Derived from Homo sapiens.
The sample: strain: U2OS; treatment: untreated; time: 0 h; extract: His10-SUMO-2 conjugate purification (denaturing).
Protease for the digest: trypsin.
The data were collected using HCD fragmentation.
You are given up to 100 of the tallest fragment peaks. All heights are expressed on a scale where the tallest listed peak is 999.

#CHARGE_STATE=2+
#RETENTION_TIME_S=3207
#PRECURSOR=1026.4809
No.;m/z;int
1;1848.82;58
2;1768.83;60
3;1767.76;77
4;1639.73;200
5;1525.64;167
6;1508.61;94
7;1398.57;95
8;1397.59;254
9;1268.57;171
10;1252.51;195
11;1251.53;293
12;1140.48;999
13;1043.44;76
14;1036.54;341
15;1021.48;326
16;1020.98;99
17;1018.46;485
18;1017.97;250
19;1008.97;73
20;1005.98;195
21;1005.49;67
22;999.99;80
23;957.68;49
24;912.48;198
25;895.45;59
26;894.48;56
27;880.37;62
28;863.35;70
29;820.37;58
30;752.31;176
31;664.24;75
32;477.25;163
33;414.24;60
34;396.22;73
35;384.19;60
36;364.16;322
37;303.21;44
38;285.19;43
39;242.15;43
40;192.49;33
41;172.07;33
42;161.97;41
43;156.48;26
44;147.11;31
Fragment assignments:
| m/z | ion |
|---|---|
| 147.11 | y(1) |
| 364.16 | y(3) |
| 477.25 | y(4) |
| 752.31 | y(6) |
| 880.37 | y(7) |
| 1043.44 | y(8) |
| 1140.48 | y(9) |
| 1397.59 | y(11) |
| 1525.64 | y(12) |
| 1767.76 | y(14) |
| 285.19 | b(2) |
| 414.24 | b(3) |
| 912.48 | b(7) |
| 1848.82 | b(14) |
| 863.35 | y(7)-NH3 |
| 1251.53 | y(10)-NH3 |
| 1508.61 | y(12)-NH3 |
| 396.22 | b(3)-H2O |
| 894.48 | b(7)-H2O |
| 895.45 | b(7)-NH3 |
| 1017.97 | precursor-NH3++ |
| 242.15 | int. LQ |
| 664.24 | int. PYQC(cam)D |
| 1018.46 | precursor-NH3++ M+1 |
Peptide call: (carb)-KIELQEQPYQC(cam)DIC(cam)GK
Certainty: 99%
Modified residues: carbamylation on the N-terminus, carbamidomethylation on C11 and carbamidomethylation on C14
Monoisotopic mass: 2050.9452 Da
Error: +1.0 ppm
Share of listed intensity explained: 65%
Bond coverage: 12 of 15
From protein: Zinc finger protein with KRAB and SCAN domains 5 (ZKSCAN5, Q9Y2L8)
Residues: 709-724
Organism: Homo sapiens
Observed mass: 2050.947 Da